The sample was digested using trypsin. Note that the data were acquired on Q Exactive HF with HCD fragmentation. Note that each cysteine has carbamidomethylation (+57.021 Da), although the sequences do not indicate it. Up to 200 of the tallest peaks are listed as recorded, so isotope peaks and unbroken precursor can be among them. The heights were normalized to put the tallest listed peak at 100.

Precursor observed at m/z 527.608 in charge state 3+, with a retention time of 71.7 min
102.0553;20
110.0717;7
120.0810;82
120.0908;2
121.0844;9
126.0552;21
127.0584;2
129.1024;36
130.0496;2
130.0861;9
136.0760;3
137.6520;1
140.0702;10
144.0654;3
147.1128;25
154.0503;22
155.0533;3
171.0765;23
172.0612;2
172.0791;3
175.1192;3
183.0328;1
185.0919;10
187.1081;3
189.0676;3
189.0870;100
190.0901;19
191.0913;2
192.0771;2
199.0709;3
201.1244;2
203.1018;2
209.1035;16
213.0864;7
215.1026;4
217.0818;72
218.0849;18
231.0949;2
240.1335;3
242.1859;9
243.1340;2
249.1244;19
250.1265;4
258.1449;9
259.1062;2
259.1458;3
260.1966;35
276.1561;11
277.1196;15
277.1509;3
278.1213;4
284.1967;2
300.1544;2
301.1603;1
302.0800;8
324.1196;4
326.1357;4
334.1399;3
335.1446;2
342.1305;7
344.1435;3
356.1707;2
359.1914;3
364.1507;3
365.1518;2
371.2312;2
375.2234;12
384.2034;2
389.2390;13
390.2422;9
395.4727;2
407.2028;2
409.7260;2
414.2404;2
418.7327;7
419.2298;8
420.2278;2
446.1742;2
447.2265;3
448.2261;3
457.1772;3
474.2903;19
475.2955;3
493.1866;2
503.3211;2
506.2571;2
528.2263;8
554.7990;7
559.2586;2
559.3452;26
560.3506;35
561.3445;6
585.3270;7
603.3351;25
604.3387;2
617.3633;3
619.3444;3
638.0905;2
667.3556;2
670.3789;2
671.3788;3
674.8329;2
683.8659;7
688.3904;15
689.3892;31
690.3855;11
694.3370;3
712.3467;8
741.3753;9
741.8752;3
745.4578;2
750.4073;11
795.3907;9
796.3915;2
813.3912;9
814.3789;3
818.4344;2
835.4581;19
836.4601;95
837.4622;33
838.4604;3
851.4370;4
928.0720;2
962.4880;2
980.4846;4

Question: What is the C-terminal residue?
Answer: The residue is lysine (K).

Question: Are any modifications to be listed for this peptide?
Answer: No, none.

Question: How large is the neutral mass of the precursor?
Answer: The value is 1579.802 Da, the product of (m/z − 1.00728) and 3.

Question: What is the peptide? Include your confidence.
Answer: ETELKETFEVDLK
Confidence in the match: secure, 99%
Alternatives: none

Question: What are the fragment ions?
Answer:
- Imm-F, 120.0810
- y1-18, 129.1024
- y2, 260.1966
- y5, 603.3351
- y1, 147.1128
- a1, 102.0553
- y4, 474.2903
- y3, 375.2234
- y6, 750.4073
- Imm-F isotope, 121.0844
- b7-18, 813.3912
- y2-18, 242.1859
- y1-17, 130.0861
- b6-18, 712.3467
- y5-18, 585.3270
- b2-18, 213.0864
- y9^2, 554.7990
- b3-18, 342.1305
- y7, 851.4370
- EVD-18 internal, 326.1357
- y8, 980.4846
- EVD internal, 344.1435
- y4 isotope, 475.2955
- b7-17, 814.3789
- KET internal, 359.1914
- b2, 231.0949
- y5 isotope, 604.3387
- ELK internal, 371.2312
- y11-17^2, 667.3556
- y8-18, 962.4880
- a2, 203.1018
- b7-18^2, 407.2028
- KETF internal, 506.2571
Further peaks fit a co-eluting peptide: SEFEGLLEK/2 at m/z 526.27, with b2 217.0818, y2 276.1561, b3 364.1507, y3 389.2390, y5 559.3452, y6 688.3904, y7 835.4581